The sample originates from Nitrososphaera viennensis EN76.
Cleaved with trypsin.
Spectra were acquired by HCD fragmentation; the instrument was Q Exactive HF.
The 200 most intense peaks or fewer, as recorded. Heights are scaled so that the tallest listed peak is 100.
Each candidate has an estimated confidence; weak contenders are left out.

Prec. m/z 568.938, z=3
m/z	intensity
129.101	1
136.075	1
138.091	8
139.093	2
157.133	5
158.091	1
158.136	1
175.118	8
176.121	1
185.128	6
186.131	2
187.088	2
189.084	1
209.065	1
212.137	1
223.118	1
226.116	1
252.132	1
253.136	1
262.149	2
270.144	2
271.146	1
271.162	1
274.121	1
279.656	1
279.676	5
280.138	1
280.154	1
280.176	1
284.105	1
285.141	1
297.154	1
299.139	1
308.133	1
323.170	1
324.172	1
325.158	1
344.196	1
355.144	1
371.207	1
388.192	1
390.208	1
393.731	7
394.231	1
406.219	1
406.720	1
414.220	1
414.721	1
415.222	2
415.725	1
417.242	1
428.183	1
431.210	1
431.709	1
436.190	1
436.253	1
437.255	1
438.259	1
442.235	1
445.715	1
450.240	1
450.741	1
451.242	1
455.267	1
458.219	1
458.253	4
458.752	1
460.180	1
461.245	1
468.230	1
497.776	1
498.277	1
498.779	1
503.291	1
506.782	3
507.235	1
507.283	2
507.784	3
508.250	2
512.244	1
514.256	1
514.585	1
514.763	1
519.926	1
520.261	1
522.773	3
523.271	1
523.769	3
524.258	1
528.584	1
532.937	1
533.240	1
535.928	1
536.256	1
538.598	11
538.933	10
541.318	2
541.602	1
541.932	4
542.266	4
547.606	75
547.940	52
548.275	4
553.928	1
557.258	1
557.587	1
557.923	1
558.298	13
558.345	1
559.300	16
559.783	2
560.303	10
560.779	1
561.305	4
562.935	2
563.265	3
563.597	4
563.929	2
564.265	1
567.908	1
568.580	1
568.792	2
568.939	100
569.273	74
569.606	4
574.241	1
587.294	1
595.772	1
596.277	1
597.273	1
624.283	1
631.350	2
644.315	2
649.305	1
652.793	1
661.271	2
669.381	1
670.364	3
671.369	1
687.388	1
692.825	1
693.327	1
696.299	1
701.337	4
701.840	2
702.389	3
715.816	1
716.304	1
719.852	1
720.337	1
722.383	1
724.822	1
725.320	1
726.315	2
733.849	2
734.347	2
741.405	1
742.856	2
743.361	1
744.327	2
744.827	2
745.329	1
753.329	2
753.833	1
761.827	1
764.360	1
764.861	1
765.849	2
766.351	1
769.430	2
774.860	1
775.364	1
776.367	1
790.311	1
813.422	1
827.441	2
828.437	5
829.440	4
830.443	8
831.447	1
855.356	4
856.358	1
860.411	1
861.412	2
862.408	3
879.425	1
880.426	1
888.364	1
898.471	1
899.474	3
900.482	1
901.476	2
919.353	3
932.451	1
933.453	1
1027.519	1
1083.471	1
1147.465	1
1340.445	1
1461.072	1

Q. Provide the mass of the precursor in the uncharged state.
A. Neutral mass = 3 × (m/z − 1.00728) = 1703.792 Da.

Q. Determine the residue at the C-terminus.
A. Arginine (R)

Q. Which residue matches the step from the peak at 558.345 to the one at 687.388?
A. The gap amounts to 129.043; the matching residue is glutamate (E) at residue mass 129.043.

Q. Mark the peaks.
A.
175.118  y1 +R
558.345  y4 +NLR
279.676  y4++
687.388  y5 +E
344.196  y5++
393.731  y6++ +V
458.253  y7++ +E
522.773  y8++ +E
587.294  y9++ +E
644.315  y10++ +N
701.337  y11++ +N
519.926  y12+++ +R
661.271  b5
790.311  b6 +E
919.353  b7 +E
460.180  b7++
1147.465  b9 +VE
574.241  b9++
765.849  b12++ +NLR
158.091  y1-NH3
541.318  y4-NH3
271.162  y4-NH3++
669.381  y5-H2O
670.364  y5-NH3
769.430  y6-NH3
898.471  y7-NH3
1027.519  y8-NH3
514.256  y8-NH3++
692.825  y11-NH3++
468.230  b4-CH4SO
597.273  b5-CH4SO
726.315  b6-CH4SO
855.356  b7-CH4SO
1083.471  b9-CH4SO
547.606  p-CH4SO+++
562.935  p-H2O+++
563.265  p-NH3+++
568.939  p+++
176.121  y1 13C
280.176  y4++ 13C
394.231  y6++ 13C
458.752  y7++ 13C
514.763  y8-NH3++ 13C
520.261  y12+++ 13C
523.271  y8++ 13C
547.940  p-CH4SO+++ 13C
548.275  p-CH4SO+++ 13C2
563.597  p-NH3+++ 13C
563.929  p-NH3+++ 13C2
564.265  p-NH3+++ 13C3
569.273  p+++ 13C
569.606  p+++ 13C2
671.369  y5-NH3 13C
693.327  y11-NH3++ 13C
701.840  y11++ 13C
766.351  b12++ 13C
856.358  b7-CH4SO 13C

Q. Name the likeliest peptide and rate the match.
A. M[Oxidation]RNNEEEVENLRR (very high, 99%)